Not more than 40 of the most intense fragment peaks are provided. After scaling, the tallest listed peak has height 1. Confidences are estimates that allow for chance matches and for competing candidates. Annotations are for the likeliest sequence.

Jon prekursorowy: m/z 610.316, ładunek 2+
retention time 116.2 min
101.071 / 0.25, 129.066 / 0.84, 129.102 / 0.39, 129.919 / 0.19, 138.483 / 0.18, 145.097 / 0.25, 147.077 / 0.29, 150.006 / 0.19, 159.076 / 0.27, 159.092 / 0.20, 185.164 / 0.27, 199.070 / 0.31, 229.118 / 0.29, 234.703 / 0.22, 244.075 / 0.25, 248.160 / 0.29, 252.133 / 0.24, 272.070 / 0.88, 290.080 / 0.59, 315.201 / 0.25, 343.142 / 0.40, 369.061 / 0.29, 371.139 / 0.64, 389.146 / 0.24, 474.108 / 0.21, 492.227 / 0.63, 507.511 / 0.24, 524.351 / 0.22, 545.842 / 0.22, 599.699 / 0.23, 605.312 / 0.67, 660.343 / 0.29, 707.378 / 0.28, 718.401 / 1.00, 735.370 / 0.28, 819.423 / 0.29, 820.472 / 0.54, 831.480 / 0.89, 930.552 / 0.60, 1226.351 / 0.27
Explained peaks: y2 at 248.160; y4 at 492.227; y5 at 605.312; y6 at 718.401; y7 at 831.480; y8 at 930.552; b2 at 290.080; b3 at 389.146; y1-H2O at 129.102; b2-H2O at 272.070; b3-H2O at 371.139; int(ID) at 229.118
Likeliest peptide: EC[Carbamidomethyl]VILIDETK
Match probability: 99%
Elemental formula: C52H90N12O19S | Explained intensity: 47% | Backbone bonds with an ion: 6 of 9 | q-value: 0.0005 | Taxon: Physcomitrium patens | Residues whose order the peaks leave open: E1-C2, D7-E8, T9-K10

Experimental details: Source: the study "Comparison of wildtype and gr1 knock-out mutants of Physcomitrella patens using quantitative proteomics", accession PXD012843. Sampled organism(s): Physcomitrium patens. Proteins were subjected to digestion with trypsin. Tandem mass spectra were obtained on Q Exactive by means of HCD fragmentation.